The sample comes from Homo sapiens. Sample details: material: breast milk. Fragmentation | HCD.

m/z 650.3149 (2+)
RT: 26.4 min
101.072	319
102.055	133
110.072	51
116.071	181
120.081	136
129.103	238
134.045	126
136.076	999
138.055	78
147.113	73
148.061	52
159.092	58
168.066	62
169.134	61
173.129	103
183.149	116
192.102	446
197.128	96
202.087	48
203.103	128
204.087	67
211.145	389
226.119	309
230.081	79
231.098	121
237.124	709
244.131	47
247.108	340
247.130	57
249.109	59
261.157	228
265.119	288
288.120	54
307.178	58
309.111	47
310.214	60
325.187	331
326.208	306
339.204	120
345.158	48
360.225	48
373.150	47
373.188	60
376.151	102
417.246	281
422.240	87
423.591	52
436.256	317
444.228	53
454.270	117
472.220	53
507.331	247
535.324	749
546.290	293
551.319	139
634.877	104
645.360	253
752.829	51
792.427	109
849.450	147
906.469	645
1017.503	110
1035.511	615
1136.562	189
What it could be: {"YTEGGFVEGVNK": "99%"}
Modifications: none
Elemental formula: C58H86N14O20
From protein: Bile salt-activated lipase (CEL, P19835)
Ion assignments: 102.055 imm. E; 120.081 imm. F; 129.103 y1-18; 136.076 imm. Y; 147.113 y1; 203.103 int. TE-28; 231.098 int. TE; 237.124 a2; 244.131 y2-17; 247.108 b2-18; 261.157 y2; 265.119 b2; 288.120 int. TEG; 360.225 y3; 376.151 b3-18; 417.246 y4; 546.290 y5; 645.360 y6; 792.427 y7; 849.450 y8; 906.469 y9; 1017.503 y10-18; 1035.511 y10; 1136.562 y11